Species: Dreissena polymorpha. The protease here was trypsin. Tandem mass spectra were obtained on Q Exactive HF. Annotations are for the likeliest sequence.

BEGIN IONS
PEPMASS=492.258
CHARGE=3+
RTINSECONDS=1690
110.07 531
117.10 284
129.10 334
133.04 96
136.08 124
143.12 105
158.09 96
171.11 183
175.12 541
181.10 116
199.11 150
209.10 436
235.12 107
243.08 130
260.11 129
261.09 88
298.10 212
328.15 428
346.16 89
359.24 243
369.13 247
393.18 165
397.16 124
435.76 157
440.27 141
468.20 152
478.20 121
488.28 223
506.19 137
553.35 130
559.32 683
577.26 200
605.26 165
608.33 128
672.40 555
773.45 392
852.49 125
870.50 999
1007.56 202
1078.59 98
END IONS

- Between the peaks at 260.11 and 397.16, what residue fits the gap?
  Difference 137.05, in line with histidine (H) (residue mass 137.06).

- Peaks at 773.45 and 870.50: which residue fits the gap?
  Gap: 97.05 | Match: proline (P) | Residue mass: 97.05

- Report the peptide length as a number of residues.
  The peptide has 13 residues.

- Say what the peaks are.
  175.12 y1+ +R; 359.24 y3+ +AL; 488.28 y4+ +E; 559.32 y5+ +A; 672.40 y6+ +I; 773.45 y7+ +T; 870.50 y8+ +P; 435.76 y8++; 1007.56 y9+ +H; 1078.59 y10+ +A; 608.33 y11++ +H; 260.11 b2+ +VC[Carbamidomethyl]; 397.16 b3+ +H; 468.20 b4+ +A; 605.26 b5+ +H; 158.09 y1-NH3+; 852.49 y8-H2O+; 393.18 b7-H2O++; 577.26 a5+; 171.11 internal PT-CO; 181.10 internal PT-H2O; 199.11 internal PT; 209.10 internal HA; 235.12 internal HP; 298.10 internal C[Carbamidomethyl]H; 346.16 internal HAH; 369.13 internal C[Carbamidomethyl]HA; 506.19 internal C[Carbamidomethyl]HAH; 110.07 immonium H; 133.04 immonium C(cam)

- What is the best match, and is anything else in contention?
  VC[Carbamidomethyl]HAHPTIAEALR
Confidence in the match: firm

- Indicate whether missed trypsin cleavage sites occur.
  The peptide contains none.

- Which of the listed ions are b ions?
  b2, b3, b4 and b5.